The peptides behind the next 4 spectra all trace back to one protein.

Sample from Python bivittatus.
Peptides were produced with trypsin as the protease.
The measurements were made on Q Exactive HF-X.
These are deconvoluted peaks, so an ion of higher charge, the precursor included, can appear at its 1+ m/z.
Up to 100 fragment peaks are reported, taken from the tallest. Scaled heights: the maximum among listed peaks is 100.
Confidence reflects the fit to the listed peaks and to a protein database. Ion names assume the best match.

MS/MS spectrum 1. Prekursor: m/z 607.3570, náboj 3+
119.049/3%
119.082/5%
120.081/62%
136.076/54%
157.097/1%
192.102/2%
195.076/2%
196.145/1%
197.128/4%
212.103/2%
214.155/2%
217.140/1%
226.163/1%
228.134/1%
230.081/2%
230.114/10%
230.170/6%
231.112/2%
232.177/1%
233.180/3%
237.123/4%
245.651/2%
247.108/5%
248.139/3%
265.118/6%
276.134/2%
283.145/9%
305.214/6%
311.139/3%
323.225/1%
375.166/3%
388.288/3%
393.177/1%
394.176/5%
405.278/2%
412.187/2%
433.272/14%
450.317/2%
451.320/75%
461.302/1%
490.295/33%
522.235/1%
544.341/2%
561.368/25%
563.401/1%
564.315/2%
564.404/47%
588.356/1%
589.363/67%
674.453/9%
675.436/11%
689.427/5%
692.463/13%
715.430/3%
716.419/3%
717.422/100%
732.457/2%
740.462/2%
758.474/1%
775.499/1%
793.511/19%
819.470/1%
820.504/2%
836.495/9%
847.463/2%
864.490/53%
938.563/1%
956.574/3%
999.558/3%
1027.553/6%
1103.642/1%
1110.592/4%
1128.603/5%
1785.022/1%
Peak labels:
- imm F, 120.081
- imm Y, 136.076
- int(GV), 157.097
- int(TQ-H2O), 212.103
- y1(2+), 226.163
- int(VQ), 228.134
- int(TQ), 230.114
- int(YT-CO), 237.123
- int(YT-H2O), 247.108
- int(QF-CO), 248.139
- int(YT), 265.118
- int(QF), 276.134
- int(FY-CO), 283.145
- cleaved tag, 305.214
- int(FY), 311.139
- int(YTQ-H2O), 375.166
- int(YTQ), 393.177
- int(FYT-H2O), 394.176
- a1, 405.278
- int(FYT), 412.187
- b1, 433.272
- y1, 451.320
- b2, 490.295
- a3, 561.368
- y2, 564.404
- b3, 589.363
- y3-H2O, 674.453
- y3-NH3, 675.436
- a4, 689.427
- y3, 692.463
- b4, 717.422
- y4-H2O, 775.499
- y4, 793.511
- a5, 836.495
- b5-NH3, 847.463
- b5, 864.490
- y5-H2O, 938.563
- y5, 956.574
- a6, 999.558
- b6, 1027.553
- y6, 1103.642
- b7-H2O, 1110.592
- b7, 1128.603
Possible peptides:
1. (+304.21)-QGVQFYTQLK(+304.21) (0.99)

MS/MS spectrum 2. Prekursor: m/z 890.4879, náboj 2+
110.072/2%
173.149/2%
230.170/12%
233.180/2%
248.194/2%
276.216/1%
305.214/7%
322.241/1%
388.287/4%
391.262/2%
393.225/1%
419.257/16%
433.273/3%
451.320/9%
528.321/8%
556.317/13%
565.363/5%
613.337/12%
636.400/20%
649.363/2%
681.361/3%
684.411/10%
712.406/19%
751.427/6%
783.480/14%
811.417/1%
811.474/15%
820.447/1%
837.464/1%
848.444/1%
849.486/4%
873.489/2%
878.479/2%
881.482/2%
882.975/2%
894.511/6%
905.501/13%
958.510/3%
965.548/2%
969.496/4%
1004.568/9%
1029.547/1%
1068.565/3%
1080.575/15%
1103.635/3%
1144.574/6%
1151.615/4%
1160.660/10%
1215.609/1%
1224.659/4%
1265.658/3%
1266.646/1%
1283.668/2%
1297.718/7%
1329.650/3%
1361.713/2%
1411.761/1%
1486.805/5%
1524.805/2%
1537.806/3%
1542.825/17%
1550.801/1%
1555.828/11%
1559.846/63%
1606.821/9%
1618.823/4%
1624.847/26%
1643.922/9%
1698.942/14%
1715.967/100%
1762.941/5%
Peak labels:
- imm H, 110.072
- cleaved tag, 305.214
- a1, 391.262
- int(HGVV), 393.225
- b1, 419.257
- y1, 451.320
- a2, 528.321
- b2, 556.317
- y2, 565.363
- b3, 613.337
- y3, 636.400
- y10-CH4SO(2+), 649.363
- y10(2+), 681.361
- a4, 684.411
- b4, 712.406
- y4, 751.427
- a5, 783.480
- b5, 811.474
- parent-H2O(2+), 881.482
- b6-CH4SO, 894.511
- y6-CH4SO, 905.501
- b6, 958.510
- b7-CH4SO, 965.548
- y6, 969.496
- y7-CH4SO, 1004.568
- b7, 1029.547
- y7, 1068.565
- b8-CH4SO, 1080.575
- y8-CH4SO, 1103.635
- b8, 1144.574
- b9-CH4SO, 1151.615
- y9-CH4SO, 1160.660
- b9, 1215.609
- y9, 1224.659
- b10-CH4SO, 1265.658
- y10-CH4SO, 1297.718
- b10, 1329.650
- y10, 1361.713
Possible peptides:
1. (+304.21)-NHGVVM(+15.99)ADANK(+304.21) (0.99)

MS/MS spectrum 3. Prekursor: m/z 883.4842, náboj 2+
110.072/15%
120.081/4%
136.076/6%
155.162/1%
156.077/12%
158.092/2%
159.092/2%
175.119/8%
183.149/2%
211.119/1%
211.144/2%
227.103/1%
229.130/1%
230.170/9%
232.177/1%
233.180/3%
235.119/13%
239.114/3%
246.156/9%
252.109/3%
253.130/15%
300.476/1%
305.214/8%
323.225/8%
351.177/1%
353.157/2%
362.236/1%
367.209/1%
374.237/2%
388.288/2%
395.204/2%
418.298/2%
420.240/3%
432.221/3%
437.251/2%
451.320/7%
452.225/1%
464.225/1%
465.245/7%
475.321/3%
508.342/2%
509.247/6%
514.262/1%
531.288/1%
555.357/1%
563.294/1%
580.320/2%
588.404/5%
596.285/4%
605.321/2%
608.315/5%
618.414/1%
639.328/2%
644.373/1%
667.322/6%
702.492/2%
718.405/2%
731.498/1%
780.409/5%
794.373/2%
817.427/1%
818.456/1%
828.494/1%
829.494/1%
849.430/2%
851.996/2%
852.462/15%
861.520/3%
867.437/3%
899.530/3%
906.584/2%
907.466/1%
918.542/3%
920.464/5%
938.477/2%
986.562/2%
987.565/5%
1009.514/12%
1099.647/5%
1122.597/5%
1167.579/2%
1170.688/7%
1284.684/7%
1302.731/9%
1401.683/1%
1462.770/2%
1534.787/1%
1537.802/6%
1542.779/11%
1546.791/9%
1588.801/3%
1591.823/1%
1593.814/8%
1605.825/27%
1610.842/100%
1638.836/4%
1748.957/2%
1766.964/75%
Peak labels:
- y1-NH3, 158.092
- y1, 175.119
- y2-NH3, 229.130
- y2, 246.156
- cleaved tag, 305.214
- y4, 432.221
- a1, 437.251
- b1, 465.245
- y5-NH3, 514.262
- y5, 531.288
- b2, 596.285
- a3, 639.328
- y6, 644.373
- b3, 667.322
- b4, 780.409
- y8, 828.494
- b5-H2O, 849.430
- b5, 867.437
- y9, 899.530
- b6-H2O, 920.464
- b6, 938.477
- y10, 986.562
- b7, 1009.514
- y11, 1099.647
- b8, 1122.597
- y12, 1170.688
Possible peptides:
1. (+304.21)-C(+57.02)MALSAAILVGEAR (0.99)

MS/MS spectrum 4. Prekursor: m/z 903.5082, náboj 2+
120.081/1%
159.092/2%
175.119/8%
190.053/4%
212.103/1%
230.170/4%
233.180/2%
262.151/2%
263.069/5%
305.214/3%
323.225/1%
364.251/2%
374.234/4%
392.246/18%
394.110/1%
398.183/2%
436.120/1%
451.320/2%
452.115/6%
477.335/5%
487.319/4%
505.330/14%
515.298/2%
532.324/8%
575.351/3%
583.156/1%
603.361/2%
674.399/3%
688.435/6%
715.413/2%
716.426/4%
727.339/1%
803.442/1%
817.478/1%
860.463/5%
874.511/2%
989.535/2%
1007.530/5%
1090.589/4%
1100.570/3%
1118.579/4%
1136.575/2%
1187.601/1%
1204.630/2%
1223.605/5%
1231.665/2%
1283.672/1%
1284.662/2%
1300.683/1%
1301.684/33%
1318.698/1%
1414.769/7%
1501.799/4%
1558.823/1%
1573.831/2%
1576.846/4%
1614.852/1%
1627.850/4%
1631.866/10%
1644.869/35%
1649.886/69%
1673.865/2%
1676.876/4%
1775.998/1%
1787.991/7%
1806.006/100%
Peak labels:
- imm W, 159.092
- y1, 175.119
- y2, 262.151
- cleaved tag, 305.214
- a1, 364.251
- b1, 392.246
- int(PNW), 398.183
- a2, 477.335
- b2-H2O, 487.319
- b2, 505.330
- y5, 575.351
- y6, 688.435
- b4, 716.426
- int(PNWSEI), 727.339
- y7, 817.478
- b6, 989.535
- y9, 1090.589
- b7-H2O, 1100.570
- b7, 1118.579
- y10-NH3, 1187.601
- y10, 1204.630
- b8, 1231.665
- y11-H2O, 1283.672
- y11-NH3, 1284.662
- b9-H2O, 1300.683
- y11, 1301.684
- b9, 1318.698
- y12, 1414.769
- parent, 1806.006
Possible peptides:
1. (+304.21)-SLPNWSEISILSR (0.99)

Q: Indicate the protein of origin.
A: Methylmalonate-semialdehyde/malonate-semialdehyde dehydrogenase [acylating], mitochondrial (ALDH6A1, A0A9F3VZN7).

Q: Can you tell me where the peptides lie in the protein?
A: SLPNWSEISILSR (91-103), NHGVVMADANK (290-300), CMALSAAILVGEAR (319-332), QGVQFYTQLK (503-512).

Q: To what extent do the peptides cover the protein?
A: 48 of 537 residues (9%).